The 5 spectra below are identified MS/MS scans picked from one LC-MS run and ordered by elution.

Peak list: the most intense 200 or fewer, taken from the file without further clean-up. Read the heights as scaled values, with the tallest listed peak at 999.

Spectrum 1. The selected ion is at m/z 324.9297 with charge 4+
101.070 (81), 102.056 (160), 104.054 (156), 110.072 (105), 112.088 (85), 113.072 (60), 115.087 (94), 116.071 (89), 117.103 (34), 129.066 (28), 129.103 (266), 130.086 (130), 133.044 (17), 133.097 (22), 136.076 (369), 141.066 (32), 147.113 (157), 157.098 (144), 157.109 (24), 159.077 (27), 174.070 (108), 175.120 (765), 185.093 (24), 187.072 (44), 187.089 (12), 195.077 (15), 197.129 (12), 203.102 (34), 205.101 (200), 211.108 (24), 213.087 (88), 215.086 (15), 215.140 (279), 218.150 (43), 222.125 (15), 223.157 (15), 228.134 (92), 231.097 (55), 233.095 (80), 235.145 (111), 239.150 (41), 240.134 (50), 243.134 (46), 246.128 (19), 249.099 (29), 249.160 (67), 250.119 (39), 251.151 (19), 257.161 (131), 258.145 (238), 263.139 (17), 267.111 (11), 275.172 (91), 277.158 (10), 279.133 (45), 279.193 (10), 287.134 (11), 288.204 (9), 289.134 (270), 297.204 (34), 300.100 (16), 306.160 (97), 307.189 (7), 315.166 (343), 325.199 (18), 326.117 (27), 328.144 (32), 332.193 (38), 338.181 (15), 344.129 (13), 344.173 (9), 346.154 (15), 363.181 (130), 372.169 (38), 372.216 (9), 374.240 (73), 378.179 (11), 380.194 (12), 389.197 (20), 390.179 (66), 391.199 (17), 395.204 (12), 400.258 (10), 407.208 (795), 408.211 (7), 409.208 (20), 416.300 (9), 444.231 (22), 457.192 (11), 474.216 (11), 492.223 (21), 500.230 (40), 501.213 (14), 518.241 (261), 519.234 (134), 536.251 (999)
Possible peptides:
- KEHLTGEGLNAK: 90%
Modifications: none
Monoisotopic mass: 1295.6834 Da
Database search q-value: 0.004
Protein: Thioredoxin (HMPREF9195_02120, A0AA87TEA1)
Location: 84-95
Marked peaks: E immonium = 102.056 | H immonium = 110.072 | y1-H2O = 129.103 | y1-NH3 = 130.086 | y1 = 147.113 | y2 = 218.150 | b2-H2O = 240.134 | b2 = 258.145 | y3-NH3 = 315.166 | y3 = 332.193 | b3-NH3 = 378.179 | b7-H2O²⁺ = 389.197 | b3 = 395.204

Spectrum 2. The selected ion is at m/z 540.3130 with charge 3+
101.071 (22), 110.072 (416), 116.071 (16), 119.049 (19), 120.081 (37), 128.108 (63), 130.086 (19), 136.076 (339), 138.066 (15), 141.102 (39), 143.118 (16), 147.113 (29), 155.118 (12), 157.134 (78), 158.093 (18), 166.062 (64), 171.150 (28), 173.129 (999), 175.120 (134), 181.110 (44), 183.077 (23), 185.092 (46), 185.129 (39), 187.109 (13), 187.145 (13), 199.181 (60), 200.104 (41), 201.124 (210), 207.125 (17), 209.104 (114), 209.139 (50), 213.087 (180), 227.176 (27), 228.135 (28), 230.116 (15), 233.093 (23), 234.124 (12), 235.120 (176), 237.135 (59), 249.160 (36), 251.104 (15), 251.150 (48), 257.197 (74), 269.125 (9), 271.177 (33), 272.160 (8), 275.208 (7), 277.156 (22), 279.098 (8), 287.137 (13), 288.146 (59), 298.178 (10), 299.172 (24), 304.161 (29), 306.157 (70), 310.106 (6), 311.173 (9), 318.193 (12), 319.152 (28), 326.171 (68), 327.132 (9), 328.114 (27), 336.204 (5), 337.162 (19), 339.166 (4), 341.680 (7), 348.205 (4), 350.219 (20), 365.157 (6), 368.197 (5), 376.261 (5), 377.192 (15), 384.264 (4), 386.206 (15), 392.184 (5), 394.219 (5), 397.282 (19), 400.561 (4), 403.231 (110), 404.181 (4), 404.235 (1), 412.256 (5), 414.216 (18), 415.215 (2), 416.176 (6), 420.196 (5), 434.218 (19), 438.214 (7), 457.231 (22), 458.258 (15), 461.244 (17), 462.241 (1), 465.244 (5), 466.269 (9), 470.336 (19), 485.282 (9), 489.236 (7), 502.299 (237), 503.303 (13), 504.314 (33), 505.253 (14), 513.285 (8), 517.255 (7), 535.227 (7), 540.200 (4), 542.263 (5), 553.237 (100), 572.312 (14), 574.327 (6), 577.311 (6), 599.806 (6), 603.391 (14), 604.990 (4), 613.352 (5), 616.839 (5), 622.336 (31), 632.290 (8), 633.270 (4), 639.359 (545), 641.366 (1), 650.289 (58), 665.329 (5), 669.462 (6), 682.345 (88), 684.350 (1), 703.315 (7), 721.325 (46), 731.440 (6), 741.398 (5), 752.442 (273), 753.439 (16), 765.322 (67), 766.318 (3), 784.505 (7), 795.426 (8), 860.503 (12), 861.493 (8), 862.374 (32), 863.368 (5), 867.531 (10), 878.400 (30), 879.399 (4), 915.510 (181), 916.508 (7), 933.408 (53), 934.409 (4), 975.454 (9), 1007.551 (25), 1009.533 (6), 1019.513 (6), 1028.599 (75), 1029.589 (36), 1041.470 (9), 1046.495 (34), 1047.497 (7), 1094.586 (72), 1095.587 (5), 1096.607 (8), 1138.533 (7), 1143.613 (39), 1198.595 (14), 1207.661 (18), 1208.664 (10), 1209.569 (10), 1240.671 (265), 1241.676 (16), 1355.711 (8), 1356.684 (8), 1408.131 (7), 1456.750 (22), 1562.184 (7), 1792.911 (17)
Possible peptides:
- LAGGIISFEQVGATKK: 90%
Modifications: none
Monoisotopic mass: 1617.9090 Da
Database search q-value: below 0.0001
Protein: DNA-directed RNA polymerase subunit delta (HMPREF9195_01507, A0AA87NLR2)
Location: 172-187
Marked peaks: Q immonium = 101.071 | F immonium = 120.081 | y1-NH3 = 130.086 | y1 = 147.113 | a2 = 157.134 | b2 = 185.129 | y2-H2O = 257.197 | a4 = 271.177 | y2 = 275.208 | b4 = 299.172 | y3 = 376.261 | a5 = 384.264 | b5 = 412.256 | y5 = 504.314 | y6 = 603.391 | y7 = 731.440 | y9 = 1007.551 | y10 = 1094.586 | y10 13C = 1095.587 | y11 = 1207.661 | y11 13C = 1208.664
Probably co-isolated: SLAPHAQTDPDLYLHVVER, 4+, precursor 541.03. Ions: y1 = 175.120 | b2 = 201.124 | b3 = 272.160 | y2 = 304.161 | y3 = 403.231 | y4 = 502.299 | b6 = 577.311 | y5 = 639.359 | y6 = 752.442 | y7 = 915.510 | y9 = 1143.613 | y10 = 1240.671 | y12 = 1456.750 | y15 = 1792.911

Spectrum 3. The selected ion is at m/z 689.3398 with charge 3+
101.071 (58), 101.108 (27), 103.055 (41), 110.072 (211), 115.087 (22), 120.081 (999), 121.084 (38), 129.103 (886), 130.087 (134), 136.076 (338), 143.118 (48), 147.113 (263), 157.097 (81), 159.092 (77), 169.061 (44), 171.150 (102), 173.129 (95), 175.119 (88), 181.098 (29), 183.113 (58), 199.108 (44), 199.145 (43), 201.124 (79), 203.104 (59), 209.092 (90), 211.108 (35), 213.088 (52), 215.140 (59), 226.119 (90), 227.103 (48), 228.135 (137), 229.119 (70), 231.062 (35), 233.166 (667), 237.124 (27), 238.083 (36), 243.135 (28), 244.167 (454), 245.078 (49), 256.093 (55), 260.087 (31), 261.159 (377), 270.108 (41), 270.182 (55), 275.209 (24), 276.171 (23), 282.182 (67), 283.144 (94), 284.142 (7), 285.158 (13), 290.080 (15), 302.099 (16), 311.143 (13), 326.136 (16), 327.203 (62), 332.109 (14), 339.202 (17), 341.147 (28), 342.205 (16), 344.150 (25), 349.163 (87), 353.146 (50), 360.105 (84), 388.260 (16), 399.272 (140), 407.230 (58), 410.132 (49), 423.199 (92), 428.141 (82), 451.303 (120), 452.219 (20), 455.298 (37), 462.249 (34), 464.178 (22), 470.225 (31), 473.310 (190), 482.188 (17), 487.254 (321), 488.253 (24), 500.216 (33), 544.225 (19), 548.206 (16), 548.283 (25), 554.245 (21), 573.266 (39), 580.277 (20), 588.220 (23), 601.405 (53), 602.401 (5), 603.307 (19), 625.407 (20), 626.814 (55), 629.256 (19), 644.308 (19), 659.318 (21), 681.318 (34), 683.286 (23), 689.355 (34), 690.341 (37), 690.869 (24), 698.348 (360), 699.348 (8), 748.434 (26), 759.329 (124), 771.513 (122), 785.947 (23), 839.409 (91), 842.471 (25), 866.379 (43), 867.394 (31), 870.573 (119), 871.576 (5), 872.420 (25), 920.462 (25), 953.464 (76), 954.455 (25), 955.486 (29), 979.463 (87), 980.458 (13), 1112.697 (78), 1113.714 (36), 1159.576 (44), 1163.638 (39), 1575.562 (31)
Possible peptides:
- FLEPDGTFPNHIPNPENK: 90%
Modifications: none
Monoisotopic mass: 2064.9905 Da
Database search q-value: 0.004
Protein: Phosphomannomutase/phosphoglucomutase (HMPREF9195_00748, A0AA87TFE5)
Location: 257-274
Marked peaks: K immonium = 101.108 | H immonium = 110.072 | F immonium = 120.081 | F immonium 13C = 121.084 | y1-H2O = 129.103 | y1-NH3 = 130.087 | y1 = 147.113 | a2 = 233.166 | b2 = 261.159 | int(PDG) = 270.108 | int(NPE) = 341.147 | int(PNH) = 349.163 | y4-NH3 = 470.225 | b4 = 487.254 | b4 13C = 488.253 | y6-NH3 = 681.318 | y6 = 698.348 | y6 13C = 699.348 | y10 = 1159.576

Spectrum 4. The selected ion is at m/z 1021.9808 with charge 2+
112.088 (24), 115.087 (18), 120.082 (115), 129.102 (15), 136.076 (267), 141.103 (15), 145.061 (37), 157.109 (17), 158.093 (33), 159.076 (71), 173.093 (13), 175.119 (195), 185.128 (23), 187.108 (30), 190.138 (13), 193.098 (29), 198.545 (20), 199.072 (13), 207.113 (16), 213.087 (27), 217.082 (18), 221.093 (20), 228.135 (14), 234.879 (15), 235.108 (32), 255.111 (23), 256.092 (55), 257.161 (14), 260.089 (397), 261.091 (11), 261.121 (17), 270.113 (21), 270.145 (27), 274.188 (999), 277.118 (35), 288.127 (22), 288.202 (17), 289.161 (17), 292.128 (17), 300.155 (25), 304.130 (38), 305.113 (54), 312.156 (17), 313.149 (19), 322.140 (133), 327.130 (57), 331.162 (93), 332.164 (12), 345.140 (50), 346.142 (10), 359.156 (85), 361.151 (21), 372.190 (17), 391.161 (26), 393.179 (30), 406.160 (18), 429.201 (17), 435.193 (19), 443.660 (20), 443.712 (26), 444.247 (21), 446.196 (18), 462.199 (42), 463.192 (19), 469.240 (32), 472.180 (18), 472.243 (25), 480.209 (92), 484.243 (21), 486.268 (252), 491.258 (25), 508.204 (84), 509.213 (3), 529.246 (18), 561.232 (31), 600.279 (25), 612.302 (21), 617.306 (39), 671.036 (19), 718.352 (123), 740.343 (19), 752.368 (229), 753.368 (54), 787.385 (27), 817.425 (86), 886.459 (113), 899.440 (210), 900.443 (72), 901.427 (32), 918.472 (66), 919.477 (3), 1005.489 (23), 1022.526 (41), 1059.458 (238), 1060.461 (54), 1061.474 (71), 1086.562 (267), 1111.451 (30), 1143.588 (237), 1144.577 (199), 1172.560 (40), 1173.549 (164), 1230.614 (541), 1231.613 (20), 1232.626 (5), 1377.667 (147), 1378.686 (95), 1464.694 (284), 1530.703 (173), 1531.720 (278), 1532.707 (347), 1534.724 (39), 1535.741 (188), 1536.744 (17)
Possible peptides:
- ADTGYASFSGPATVTMPDVR: 99%
Modifications: none
Monoisotopic mass: 2041.9415 Da
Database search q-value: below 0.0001
Protein: Uncharacterized protein (HMPREF9195_01318, A0AA87NPZ7)
Location: 595-614
Marked peaks: R-NH3 immonium = 112.088 | F immonium = 120.082 | Y immonium = 136.076 | int(SG) = 145.061 | y1-H2O = 157.109 | y1-NH3 = 158.093 | a2 = 159.076 | int(AT) = 173.093 | y1 = 175.119 | int(GY-CO) = 193.098 | int(DT-H2O) = 199.072 | int(YA-CO) = 207.113 | int(PD) = 213.087 | int(DT) = 217.082 | int(GY) = 221.093 | int(YA) = 235.108 | y2-NH3 = 257.161 | b3-H2O = 270.113 | int(PAT) = 270.145 | y2 = 274.188 | int(GYA) = 292.128 | int(TGY-H2O) = 304.130 | int(PDV) = 312.156 | int(SGPA) = 313.149 | int(TGY) = 322.140 | b4-H2O = 327.130 | int(VTM) = 332.164 | b4 = 345.140 | b4 13C = 346.142 | y3-NH3 = 372.190 | int(TGYA) = 393.179 | y4-NH3 = 469.240 | a5 = 480.209 | y4 = 486.268 | b5 = 508.204 | b6-H2O = 561.232 | y5-NH3 = 600.279 | y5 = 617.306 | y6 = 718.352 | y7 = 817.425 | y8 = 918.472 | y8 13C = 919.477 | y10 = 1086.562 | y11 = 1143.588 | y12 = 1230.614 | y12 13C = 1231.613 | y12 13C2 = 1232.626 | y13 = 1377.667 | y14 = 1464.694 | y15 = 1535.741 | y15 13C = 1536.744

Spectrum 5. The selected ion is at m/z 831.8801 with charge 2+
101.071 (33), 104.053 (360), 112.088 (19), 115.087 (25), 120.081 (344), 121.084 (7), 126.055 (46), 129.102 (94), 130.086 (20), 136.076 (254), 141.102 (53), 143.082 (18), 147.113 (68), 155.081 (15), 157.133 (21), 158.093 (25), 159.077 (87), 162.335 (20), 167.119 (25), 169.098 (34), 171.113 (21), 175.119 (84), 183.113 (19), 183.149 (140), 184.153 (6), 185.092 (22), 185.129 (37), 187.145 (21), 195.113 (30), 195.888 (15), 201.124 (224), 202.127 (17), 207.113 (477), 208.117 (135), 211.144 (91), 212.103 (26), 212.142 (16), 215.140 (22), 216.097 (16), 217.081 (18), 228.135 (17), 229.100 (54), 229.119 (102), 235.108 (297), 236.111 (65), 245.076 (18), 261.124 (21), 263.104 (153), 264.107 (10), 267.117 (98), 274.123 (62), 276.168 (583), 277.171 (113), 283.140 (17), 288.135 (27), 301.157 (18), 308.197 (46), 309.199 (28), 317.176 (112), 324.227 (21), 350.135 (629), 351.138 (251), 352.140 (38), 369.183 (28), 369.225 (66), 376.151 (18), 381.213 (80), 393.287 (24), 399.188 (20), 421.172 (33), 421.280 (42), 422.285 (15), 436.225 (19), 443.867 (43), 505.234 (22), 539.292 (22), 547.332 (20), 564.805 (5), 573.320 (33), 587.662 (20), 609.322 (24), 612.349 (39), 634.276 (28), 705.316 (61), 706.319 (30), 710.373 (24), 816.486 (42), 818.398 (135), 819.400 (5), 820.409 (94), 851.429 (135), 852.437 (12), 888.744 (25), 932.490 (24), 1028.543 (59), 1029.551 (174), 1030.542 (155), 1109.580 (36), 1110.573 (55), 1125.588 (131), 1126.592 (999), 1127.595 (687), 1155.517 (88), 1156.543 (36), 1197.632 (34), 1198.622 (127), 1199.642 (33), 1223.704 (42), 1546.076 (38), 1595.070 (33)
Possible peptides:
- AAMYADGSWTLDSFK: 98%
Modifications: none
Monoisotopic mass: 1661.7396 Da
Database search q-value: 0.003
Protein: Probable sugar-binding periplasmic protein (HMPREF9195_01802, A0AA87TFX1)
Location: 268-282
Marked peaks: M immonium = 104.053 | a2 = 115.087 | F immonium = 120.081 | F immonium 13C = 121.084 | y1-H2O = 129.102 | y1-NH3 = 130.086 | Y immonium = 136.076 | b2 = 143.082 | y1 = 147.113 | b3 = 274.123 | y3 = 381.213 | y5 = 609.322 | y6 = 710.373 | y10 = 1155.517

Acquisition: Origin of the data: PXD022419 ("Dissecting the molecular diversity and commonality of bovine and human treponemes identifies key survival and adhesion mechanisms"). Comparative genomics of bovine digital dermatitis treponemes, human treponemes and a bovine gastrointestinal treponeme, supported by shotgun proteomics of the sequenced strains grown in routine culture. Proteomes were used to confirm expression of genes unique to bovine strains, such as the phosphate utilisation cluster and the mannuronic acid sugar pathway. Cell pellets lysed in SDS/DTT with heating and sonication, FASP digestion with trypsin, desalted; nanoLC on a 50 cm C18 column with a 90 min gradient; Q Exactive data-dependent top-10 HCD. Recorded for this sample: material: cell pellet. The proteins had been digested by trypsin. Instrument used: Q Exactive.